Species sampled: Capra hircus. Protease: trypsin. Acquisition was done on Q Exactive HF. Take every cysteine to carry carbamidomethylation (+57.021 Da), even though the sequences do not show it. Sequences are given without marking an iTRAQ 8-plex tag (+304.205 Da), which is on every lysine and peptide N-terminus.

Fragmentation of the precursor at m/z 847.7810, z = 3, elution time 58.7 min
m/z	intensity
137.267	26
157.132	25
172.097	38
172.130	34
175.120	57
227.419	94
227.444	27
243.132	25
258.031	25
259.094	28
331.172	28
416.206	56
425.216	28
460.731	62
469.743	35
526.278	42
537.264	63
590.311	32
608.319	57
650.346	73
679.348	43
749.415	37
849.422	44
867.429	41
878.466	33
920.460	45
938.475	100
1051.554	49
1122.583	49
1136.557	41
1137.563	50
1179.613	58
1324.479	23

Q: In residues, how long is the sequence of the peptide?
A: Peptide length = 22 residues.

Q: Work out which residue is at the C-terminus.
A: R, arginine.

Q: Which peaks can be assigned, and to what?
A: 175.12 y1, 537.26 y5, 650.35 y6, 749.42 y7, 878.47 y8, 1136.56 y10, 608.32 b3, 679.35 b4, 867.43 b6, 938.48 b7, 1051.55 b8, 1122.58 b9, 1179.61 b10, 331.17 y3-H2O, 590.31 b3-H2O, 849.42 b6-H2O, 920.46 b7-H2O, 243.13 LE internal, 259.09 EE internal, 1137.56 y10 iso1

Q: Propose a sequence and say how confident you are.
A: SSEATSALAGLLEEEVLSTSSR (secure, 99%)